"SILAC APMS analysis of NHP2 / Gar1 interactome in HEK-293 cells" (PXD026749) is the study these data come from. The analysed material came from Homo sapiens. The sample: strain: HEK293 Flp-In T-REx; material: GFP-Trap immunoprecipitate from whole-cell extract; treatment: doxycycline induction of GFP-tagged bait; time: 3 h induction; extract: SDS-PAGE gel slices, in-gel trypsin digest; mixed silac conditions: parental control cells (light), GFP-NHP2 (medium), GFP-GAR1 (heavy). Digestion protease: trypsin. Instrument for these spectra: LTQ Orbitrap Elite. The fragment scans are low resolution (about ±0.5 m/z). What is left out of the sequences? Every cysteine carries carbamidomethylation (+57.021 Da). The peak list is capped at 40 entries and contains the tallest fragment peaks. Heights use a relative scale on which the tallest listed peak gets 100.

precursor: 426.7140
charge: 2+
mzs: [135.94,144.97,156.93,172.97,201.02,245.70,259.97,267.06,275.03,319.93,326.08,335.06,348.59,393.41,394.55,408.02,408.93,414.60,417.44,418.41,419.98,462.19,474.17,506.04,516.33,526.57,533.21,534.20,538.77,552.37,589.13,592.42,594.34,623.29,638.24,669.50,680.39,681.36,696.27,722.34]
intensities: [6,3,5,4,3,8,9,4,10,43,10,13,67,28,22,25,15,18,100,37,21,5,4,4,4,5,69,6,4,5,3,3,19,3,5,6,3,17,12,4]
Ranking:
1. DGFPGPPR[Label:13C(6)15N(4)] (fair, 80%)
2. another sequence or form (speculative, 20%)
Annotated peaks: y5 533.21, y5++ 267.06, y6 680.39, b2 172.97, b3 319.93, b5 474.17, y5-NH3 516.33, a2 144.97, precursor-H2O++ 417.44, y5 isotope 534.20